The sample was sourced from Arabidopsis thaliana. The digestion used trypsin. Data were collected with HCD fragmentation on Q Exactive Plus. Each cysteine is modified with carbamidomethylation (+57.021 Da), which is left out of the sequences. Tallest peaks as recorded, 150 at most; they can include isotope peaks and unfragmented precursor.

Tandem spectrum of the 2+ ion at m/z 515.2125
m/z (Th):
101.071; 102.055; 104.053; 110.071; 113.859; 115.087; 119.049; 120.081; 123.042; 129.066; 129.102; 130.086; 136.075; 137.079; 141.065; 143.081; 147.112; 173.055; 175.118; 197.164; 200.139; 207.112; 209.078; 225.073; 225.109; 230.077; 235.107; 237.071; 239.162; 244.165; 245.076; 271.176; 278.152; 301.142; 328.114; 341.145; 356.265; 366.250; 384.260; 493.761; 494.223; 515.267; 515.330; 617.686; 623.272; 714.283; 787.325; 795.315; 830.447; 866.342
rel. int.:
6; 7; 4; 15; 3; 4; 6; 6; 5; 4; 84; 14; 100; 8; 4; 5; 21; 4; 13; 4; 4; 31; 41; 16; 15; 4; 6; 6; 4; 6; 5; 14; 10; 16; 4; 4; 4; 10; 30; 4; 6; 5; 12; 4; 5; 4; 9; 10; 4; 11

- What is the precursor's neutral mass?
  The value is 1028.410 Da, the product of (m/z − 1.00728) and 2.

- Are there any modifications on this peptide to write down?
  Modifications to report: none.

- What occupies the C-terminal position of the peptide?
  Lysine, symbol K.

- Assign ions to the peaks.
  y1 +K 147.112
y2 +M 278.152
y4 +SE 494.223
y5 +E 623.272
y7 +GD 795.315
y8 +A 866.342
b2 +YA 235.107
y1-H2O 129.102
y1-NH3 130.086
a2 207.112
imm E 102.055
imm M 104.053
imm Y 136.075
imm Y 13C 137.079

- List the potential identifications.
  YAGDESEMK
Probability: 0.99

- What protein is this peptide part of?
  Probable carotenoid cleavage dioxygenase 4, chloroplastic (CCD4, O49675), residues 385 to 393; it is shared, with other genes numbering 5.

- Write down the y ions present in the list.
  y1, y2, y4, y5, y7 and y8.